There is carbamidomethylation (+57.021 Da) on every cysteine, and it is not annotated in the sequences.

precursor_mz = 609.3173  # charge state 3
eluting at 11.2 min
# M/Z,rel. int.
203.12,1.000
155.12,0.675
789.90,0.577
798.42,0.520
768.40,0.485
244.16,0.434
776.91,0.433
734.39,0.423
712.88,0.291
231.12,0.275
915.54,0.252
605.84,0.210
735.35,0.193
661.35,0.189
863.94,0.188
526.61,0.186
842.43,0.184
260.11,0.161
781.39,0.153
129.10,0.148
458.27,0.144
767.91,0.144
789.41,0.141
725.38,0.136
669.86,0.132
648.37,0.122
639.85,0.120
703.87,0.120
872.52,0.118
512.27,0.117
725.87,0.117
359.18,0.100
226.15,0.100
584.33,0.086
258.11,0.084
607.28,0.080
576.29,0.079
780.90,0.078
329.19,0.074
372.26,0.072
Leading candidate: VMQEQGTHPK[Carbamyl]FQKPK
Confidence: 85%
Elemental formula: C80H128N24O23S | Precursor error: -0.2 ppm | Cleavages seen: 8 of 14 | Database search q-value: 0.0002 | From protein: Myosin-9 (MYH9, P35579) | Precursor neutral mass: 1824.930 Da | Residues whose order the peaks leave open: G6-H8, P9-Q12, P14-K15
What each peak is: y1-H2O at 129.10 | a2 at 203.12 | y2-H2O at 226.15 | b2 at 231.12 | y2 at 244.16 | int QE at 258.11 | int MQ at 260.11 | b3 at 359.18 | y3 at 372.26 | y7(2+) at 458.27 | y14(3+) at 576.29 | y10(2+) at 605.84 | y11-NH3(2+) at 661.35 | y11(2+) at 669.86 | y12-H2O(2+) at 725.38 | y12-NH3(2+) at 725.87 | y12(2+) at 734.39 | y13-H2O(2+) at 789.41 | y13-NH3(2+) at 789.90 | y13(2+) at 798.42 | y14(2+) at 863.94 | y7 at 915.54

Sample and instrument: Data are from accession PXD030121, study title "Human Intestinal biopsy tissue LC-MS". The sample originates from Homo sapiens. The sample: material: colon biopsy tissue; clinical group: severe ulcerative colitis; treatment: none (no infliximab history). Digestion protease: trypsin. Instrument and fragmentation method: Orbitrap Exploris 480, HCD.